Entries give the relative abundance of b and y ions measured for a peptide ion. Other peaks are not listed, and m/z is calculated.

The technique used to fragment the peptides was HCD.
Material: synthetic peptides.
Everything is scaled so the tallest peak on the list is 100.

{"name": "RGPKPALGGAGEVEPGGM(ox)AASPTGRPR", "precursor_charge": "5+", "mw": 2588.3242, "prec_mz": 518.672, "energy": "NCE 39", "moz": [175.119, 214.130, 243.151, 257.480, 268.669, 272.172, 293.675, 304.187, 311.183, 342.201, 360.729, 385.717, 389.240, 391.865, 417.751, 421.236, 424.216, 428.273, 439.278, 453.269, 456.754, 481.780, 530.272, 546.301, 558.783, 586.342, 587.293, 595.836, 607.367, 635.820, 636.320, 660.357, 683.395, 700.341, 720.452, 770.427, 777.473, 834.494, 841.464, 905.532, 912.501, 962.553, 1091.596, 1190.664, 1319.707], "intensity": [13, 4, 2, 1, 1, 20, 1, 2, 3, 24, 4, 18, 4, 1, 8, 26, 76, 1, 43, 19, 44, 27, 7, 100, 12, 3, 36, 18, 8, 45, 28, 6, 15, 2, 7, 9, 4, 3, 5, 3, 3, 5, 16, 1, 1], "ann": ["y1", "b2", "y4(2+)", "y7(3+)", "b5(2+)", "y2", "y5(2+)", "b6(2+)", "b3", "y6(2+)", "b7(2+)", "y7(2+)", "b8(2+)", "y12(3+)", "b9(2+)", "y8(2+)", "y13(3+)", "y3", "b4", "b10(2+)", "y9(2+)", "b11(2+)", "y10(2+)", "b12(2+)", "y11(2+)", "y5", "y12(2+)", "b13(2+)", "b6", "y13(2+)", "b21(3+)", "b14(2+)", "y6", "y14(2+)", "b7", "y7", "b8", "b9", "y8", "b10", "y9", "b11", "b12", "b13", "b14"]}

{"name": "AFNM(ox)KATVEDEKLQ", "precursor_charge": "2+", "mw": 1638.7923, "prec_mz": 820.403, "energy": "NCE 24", "moz": [147.076, 219.113, 260.160, 333.156, 388.255, 480.191, 517.298, 562.258, 608.286, 626.779, 632.325, 654.329, 679.323, 690.827, 711.351, 747.369, 761.368, 780.371, 784.885, 860.436, 879.439, 961.484, 1008.482, 1032.521, 1123.509, 1160.616, 1252.551, 1307.651, 1380.646, 1421.694, 1493.730], "intensity": [5, 6, 11, 9, 12, 9, 18, 3, 7, 4, 6, 3, 14, 25, 16, 100, 12, 21, 3, 7, 15, 9, 12, 14, 17, 4, 21, 2, 6, 2, 1], "ann": ["y1", "b2", "y2", "b3", "y3", "b4", "y4", "b10(2+)", "b5", "b11(2+)", "y5", "y11(2+)", "b6", "b12(2+)", "y12(2+)", "b13(2+)", "y6", "b7", "y13(2+)", "y7", "b8", "y8", "b9", "y9", "b10", "y10", "b11", "y11", "b12", "y12", "b13"]}

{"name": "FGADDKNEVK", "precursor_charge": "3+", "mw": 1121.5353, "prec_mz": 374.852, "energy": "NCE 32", "moz": [147.113, 205.097, 246.181, 276.134, 309.184, 366.698, 375.224, 391.161, 424.211, 459.730, 488.241, 489.267, 617.362, 634.283, 732.389, 748.326, 847.416], "intensity": [100, 45, 45, 10, 11, 39, 16, 6, 27, 19, 37, 43, 19, 1, 19, 2, 27], "ann": ["y1", "b2", "y2", "b3", "y5(2+)", "y6(2+)", "y3", "b4", "y7(2+)", "y8(2+)", "y9(2+)", "y4", "y5", "b6", "y6", "b7", "y7"]}

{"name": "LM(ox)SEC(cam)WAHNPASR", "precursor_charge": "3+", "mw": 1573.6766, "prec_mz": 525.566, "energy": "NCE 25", "moz": [175.119, 215.624, 261.127, 262.151, 272.646, 333.188, 341.175, 348.159, 376.694, 430.241, 469.733, 477.201, 516.207, 544.284, 549.749, 573.229, 614.270, 637.232, 657.274, 657.786, 681.343, 731.304, 752.380, 823.311, 894.348, 938.459, 1098.490], "intensity": [1, 1, 12, 1, 1, 1, 3, 1, 1, 8, 2, 1, 2, 6, 7, 3, 5, 1, 1, 100, 4, 22, 2, 1, 1, 1, 1], "ann": ["y1", "y4(2+)", "b2", "y2", "y5(2+)", "y3", "y6(2+)", "b3", "y7(2+)", "y4", "y8(2+)", "b4", "b8(2+)", "y5", "y9(2+)", "b9(2+)", "y10(2+)", "b5", "b11(2+)", "y11(2+)", "y6", "y12(2+)", "y7", "b6", "b7", "y8", "y9"]}

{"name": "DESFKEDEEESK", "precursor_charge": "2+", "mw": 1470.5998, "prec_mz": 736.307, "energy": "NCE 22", "moz": [234.145, 332.109, 492.230, 570.756, 614.272, 621.273, 678.794, 736.300, 736.315, 851.342, 865.342, 993.437, 1109.427, 1238.469, 1325.502], "intensity": [1, 1, 1, 1, 1, 1, 1, 100, 100, 1, 1, 1, 1, 1, 1], "ann": ["y2", "b3", "y4", "y9(2+)", "y10(2+)", "y5", "y11(2+)", "y6", "b6", "b7", "y7", "y8", "b9", "b10", "b11"]}

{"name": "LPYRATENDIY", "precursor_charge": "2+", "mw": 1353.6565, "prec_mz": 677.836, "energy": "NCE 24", "moz": [182.081, 211.144, 295.165, 410.192, 524.235, 530.757, 572.767, 587.299, 601.346, 621.293, 702.393, 831.436, 945.479, 981.464, 1060.506, 1144.527, 1173.590, 1241.580], "intensity": [23, 2, 11, 1, 1, 100, 2, 37, 1, 7, 3, 4, 4, 1, 51, 3, 16, 2], "ann": ["y1", "b2", "y2", "y3", "y4", "b9(2+)", "y9(2+)", "b10(2+)", "b5", "y10(2+)", "b6", "b7", "b8", "y8", "b9", "y9", "b10", "y10"]}

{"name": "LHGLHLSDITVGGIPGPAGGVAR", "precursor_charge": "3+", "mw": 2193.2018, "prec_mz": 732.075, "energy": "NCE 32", "moz": [175.119, 246.156, 251.150, 308.172, 314.182, 342.693, 379.719, 391.219, 402.246, 421.256, 437.233, 459.267, 493.775, 530.305, 544.298, 558.315, 593.833, 622.343, 627.357, 650.854, 671.399, 684.379, 707.396, 758.431, 781.432, 873.458, 894.516, 951.537, 986.542, 1008.559, 1010.552, 1087.589, 1107.627, 1186.658, 1208.675, 1243.679, 1300.701, 1413.785], "intensity": [5, 1, 5, 2, 12, 2, 1, 23, 1, 1, 8, 6, 4, 5, 9, 3, 2, 9, 7, 12, 4, 13, 1, 2, 100, 6, 1, 3, 6, 8, 1, 5, 1, 2, 1, 1, 12, 4], "ann": ["y1", "y2", "b2", "b3", "y7(2+)", "y8(2+)", "b7(2+)", "y9(2+)", "y4", "b4", "b8(2+)", "y5", "b9(2+)", "y6", "b10(2+)", "b5", "b11(2+)", "b12(2+)", "y7", "b13(2+)", "b6", "y8", "b14(2+)", "b7", "y9", "b8", "y10", "y11", "b9", "y12", "b22(2+)", "b10", "y13", "b11", "y14", "b12", "b13", "b14"]}

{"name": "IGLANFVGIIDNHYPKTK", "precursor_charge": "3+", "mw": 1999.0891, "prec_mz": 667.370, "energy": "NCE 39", "moz": [147.113, 171.113, 248.160, 284.197, 355.234, 376.255, 469.277, 473.308, 501.754, 558.296, 614.838, 636.372, 643.349, 692.883, 766.417, 773.430, 823.438, 887.473, 1002.500, 1115.584, 1228.668, 1285.690, 1384.758], "intensity": [19, 70, 38, 26, 3, 14, 3, 100, 6, 13, 3, 34, 7, 7, 3, 13, 3, 18, 20, 24, 4, 30, 9], "ann": ["y1", "b2", "y2", "b3", "b4", "y3", "b5", "y4", "y8(2+)", "y9(2+)", "y10(2+)", "y5", "y11(2+)", "y12(2+)", "y13(2+)", "y6", "y14(2+)", "y7", "y8", "y9", "y10", "y11", "y12"]}

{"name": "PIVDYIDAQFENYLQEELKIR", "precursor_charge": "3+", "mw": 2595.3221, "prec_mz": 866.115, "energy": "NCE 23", "moz": [175.119, 211.144, 288.203, 310.213, 416.298, 425.239, 514.809, 588.303, 653.362, 701.387, 787.467, 791.417, 816.414, 855.446, 890.965, 915.526, 948.479, 1005.021, 1015.509, 1028.610, 1086.552, 1144.066, 1193.600, 1250.142], "intensity": [5, 73, 4, 34, 2, 26, 3, 19, 4, 13, 5, 7, 5, 4, 15, 7, 38, 31, 4, 4, 27, 42, 100, 8], "ann": ["y1", "b2", "y2", "b3", "y3", "b4", "y8(2+)", "b5", "y10(2+)", "b6", "y6", "y12(2+)", "b7", "y13(2+)", "y14(2+)", "y7", "y15(2+)", "y16(2+)", "b9", "y8", "y17(2+)", "y18(2+)", "y19(2+)", "y20(2+)"]}